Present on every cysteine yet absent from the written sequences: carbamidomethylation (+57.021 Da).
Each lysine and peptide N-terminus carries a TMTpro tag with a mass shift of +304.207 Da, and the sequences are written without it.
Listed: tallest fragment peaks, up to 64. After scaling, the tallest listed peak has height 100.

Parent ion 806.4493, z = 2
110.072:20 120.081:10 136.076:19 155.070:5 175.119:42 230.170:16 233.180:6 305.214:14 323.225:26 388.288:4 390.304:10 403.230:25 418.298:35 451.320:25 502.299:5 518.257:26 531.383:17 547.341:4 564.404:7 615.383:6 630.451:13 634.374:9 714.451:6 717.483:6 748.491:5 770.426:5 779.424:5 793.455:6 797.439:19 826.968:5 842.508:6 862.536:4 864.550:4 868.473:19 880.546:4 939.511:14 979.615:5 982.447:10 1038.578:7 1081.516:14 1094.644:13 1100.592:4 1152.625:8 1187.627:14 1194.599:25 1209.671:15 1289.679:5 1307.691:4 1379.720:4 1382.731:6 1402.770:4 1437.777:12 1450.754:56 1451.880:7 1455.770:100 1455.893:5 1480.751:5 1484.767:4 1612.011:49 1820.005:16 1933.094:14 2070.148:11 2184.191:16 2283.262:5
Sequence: LIVSYVDDLDR, 99%
Formula: C66[13C]7H119N15[15N]2O23 | Calculated monoisotopic mass: 1610.8840 Da | Error: +0.0 ppm | Explained intensity: 37% | Bond coverage: 9 of 10 | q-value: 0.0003 | Order taken from the database: L9-D10
Peak labels:
110.072 20 ?
120.081 10 ?
136.076 19 Imm-Y
155.070 5 ?
175.119 42 y1
230.170 16 ?
233.180 6 ?
305.214 14 tag ion
323.225 26 ?
388.288 4 ?
390.304 10 a1
403.230 25 y3
418.298 35 b1
451.320 25 ?
502.299 5 ?
518.257 26 y4
531.383 17 b2
547.341 4 ?
564.404 7 ?
615.383 6 ?
630.451 13 b3
634.374 9 ?
714.451 6 ?
717.483 6 b4
748.491 5 ?
770.426 5 ?
779.424 5 ?
793.455 6 ?
797.439 19 p-H2O^2
826.968 5 ?
842.508 6 ?
862.536 4 b5-H2O
864.550 4 ?
868.473 19 ?
880.546 4 b5
939.511 14 ?
979.615 5 b6
982.447 10 y8
1038.578 7 ?
1081.516 14 y9
1094.644 13 b7
1100.592 4 ?
1152.625 8 ?
1187.627 14 ?
1194.599 25 y10
1209.671 15 b8
1289.679 5 ?
1307.691 4 ?
1379.720 4 ?
1382.731 6 ?
1402.770 4 ?
1437.777 12 b10
1450.754 56 ?
1451.880 7 ?
1455.770 100 ?
1455.893 5 ?
1480.751 5 ?
1484.767 4 ?
1612.011 49 ?
1820.005 16 ?
1933.094 14 ?
2070.148 11 ?
2184.191 16 ?
2283.262 5 ?

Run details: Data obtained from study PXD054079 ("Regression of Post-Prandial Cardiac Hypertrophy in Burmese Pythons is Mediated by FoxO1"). Sample species: Python bivittatus. Sample details: material: heart ventricle tissue; mixed: pooled feeding timepoints (TMT multiplex). Protein cleavage by trypsin. Analysis was carried out on Q Exactive HF-X. Fragments with a clear isotope pattern were recalculated as singly charged ions.